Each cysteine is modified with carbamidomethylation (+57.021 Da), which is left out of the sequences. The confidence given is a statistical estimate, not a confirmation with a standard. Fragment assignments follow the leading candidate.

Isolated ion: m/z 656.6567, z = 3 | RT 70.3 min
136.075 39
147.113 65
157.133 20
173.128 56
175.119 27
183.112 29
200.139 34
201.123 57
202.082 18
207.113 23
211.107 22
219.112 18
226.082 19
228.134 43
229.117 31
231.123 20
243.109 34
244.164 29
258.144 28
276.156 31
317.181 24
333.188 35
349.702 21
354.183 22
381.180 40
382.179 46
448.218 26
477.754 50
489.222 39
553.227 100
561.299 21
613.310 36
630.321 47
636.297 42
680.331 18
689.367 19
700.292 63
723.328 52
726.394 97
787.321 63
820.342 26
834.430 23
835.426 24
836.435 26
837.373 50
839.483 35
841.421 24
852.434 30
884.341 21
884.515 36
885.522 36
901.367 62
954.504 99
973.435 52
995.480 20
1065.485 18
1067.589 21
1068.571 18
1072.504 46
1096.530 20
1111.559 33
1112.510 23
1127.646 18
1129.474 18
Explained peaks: y5+ at 553.227, b8+ at 954.504, b6+ at 726.394, y1+ at 147.113, y7+ at 787.321, y6+ at 700.292, y8+ at 901.367, y7-CH4SO+ at 723.328, b8++ at 477.754, y8-CH4SO+ at 837.373, y6-CH4SO+ at 636.297, y3+ at 381.180, b5+ at 613.310, b7+ at 839.483, y3-CH4SO+ at 317.181, b9+ at 1067.589, y8-NH3+ at 884.341, y10-CH4SO+ at 1065.485, y10+ at 1129.474
Rank 1: KHEAFLLDLNSFGDSM(+15.99)K
Confidence in the match: confident
Modified residues: oxidation on M16
Formula: C87H134N22O28S
Calculated mass: 1966.9459 Da
Error: +1.2 ppm
Intensity explained: 42%
Bond coverage: 10 of 16
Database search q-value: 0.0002
Source protein: Spectrin alpha chain, erythrocytic 1 (SPTA1, P02549)
Protein's organism: Homo sapiens
Neutral mass: 1966.948 Da

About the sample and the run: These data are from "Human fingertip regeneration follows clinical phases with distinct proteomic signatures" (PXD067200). Source organism: Homo sapiens. Wound fluid proteins separated by gel; gel regions excised, reduced, alkylated, in-gel trypsin digested; retention time peptide standards spiked; nano-LC with trap column, 90 min gradient; Q Exactive HF data-dependent acquisition, label-free. The sample: material: wound fluid; clinical group: fingertip amputation wound; treatment: silicone finger cap. The peptides come from proteins digested with trypsin. Measured on Q Exactive HF.